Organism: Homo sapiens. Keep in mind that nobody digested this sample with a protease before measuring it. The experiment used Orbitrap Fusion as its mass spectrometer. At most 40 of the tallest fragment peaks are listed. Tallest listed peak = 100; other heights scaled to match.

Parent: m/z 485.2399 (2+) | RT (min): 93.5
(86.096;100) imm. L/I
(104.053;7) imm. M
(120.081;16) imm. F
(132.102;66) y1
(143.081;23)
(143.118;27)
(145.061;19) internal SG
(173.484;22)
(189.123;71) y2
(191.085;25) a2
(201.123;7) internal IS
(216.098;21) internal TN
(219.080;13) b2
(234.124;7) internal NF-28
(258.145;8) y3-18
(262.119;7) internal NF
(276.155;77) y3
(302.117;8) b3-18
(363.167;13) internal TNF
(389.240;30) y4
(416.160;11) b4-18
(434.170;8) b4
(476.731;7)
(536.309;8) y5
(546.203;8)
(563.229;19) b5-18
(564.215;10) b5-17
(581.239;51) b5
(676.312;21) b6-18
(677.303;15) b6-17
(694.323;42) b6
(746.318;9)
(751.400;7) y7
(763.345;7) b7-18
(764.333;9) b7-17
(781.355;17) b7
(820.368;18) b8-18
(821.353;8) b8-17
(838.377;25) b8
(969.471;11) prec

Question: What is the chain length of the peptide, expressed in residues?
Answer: It contains 9 residues.

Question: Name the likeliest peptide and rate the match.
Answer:
1. SMTNFISGL, 99%

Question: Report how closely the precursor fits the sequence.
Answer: The calculated m/z comes out at 485.2391, for an error of +1.6 ppm.

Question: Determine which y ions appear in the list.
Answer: y1, y2, y3, y4, y5 and y7.

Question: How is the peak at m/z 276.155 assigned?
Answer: m/z 276.155 is identified as y3, representing the last 3 residues (SGL), charge 1+.

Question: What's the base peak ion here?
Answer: m/z 86.096 is labelled imm. L/I, which refers to the immonium ion of leucine or isoleucine.